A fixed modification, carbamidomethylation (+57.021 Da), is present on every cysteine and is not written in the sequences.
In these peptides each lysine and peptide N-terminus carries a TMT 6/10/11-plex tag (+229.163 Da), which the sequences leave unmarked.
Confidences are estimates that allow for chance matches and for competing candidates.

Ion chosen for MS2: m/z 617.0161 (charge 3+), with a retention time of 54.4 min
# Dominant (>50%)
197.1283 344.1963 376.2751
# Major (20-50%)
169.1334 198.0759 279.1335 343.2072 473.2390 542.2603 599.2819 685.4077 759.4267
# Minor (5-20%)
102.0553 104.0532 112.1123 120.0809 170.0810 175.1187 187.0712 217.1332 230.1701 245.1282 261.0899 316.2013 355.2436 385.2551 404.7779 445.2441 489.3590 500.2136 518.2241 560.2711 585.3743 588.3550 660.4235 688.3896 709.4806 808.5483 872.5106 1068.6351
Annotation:
- y1, 376.2751
- y2, 489.3590
- y4, 660.4235
- b4, 688.3896
- b5, 759.4267
- b6, 872.5106
- E immonium, 102.0553
- M immonium, 104.0532
- tag ion, 230.1701
Sequence: MIVDALGEMGNIK - almost certain, 99%
Chemical formula: C75[13C]8H143N17[15N]2O23S2 | Monoisotopic mass: 1848.0255 Da | Precursor mass error: +0.5 ppm | Backbone bonds with an ion: 6 of 12 | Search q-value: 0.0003 | Species: Oceanidesulfovibrio marinus | Neutral mass: 1848.026 Da | Termini: one end was not made by the enzyme | Order not fixed by the main ion series: M1-D4, G7-M9, G10-N11

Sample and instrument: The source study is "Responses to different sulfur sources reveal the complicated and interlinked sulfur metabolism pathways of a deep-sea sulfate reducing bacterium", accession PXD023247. organism=Oceanidesulfovibrio marinus. Conditions of this sample: run type: fraction series; strain: CS1; material: cells. Enzyme: trypsin. Mass spectrometer: Q Exactive Plus. Fragmentation method: HCD.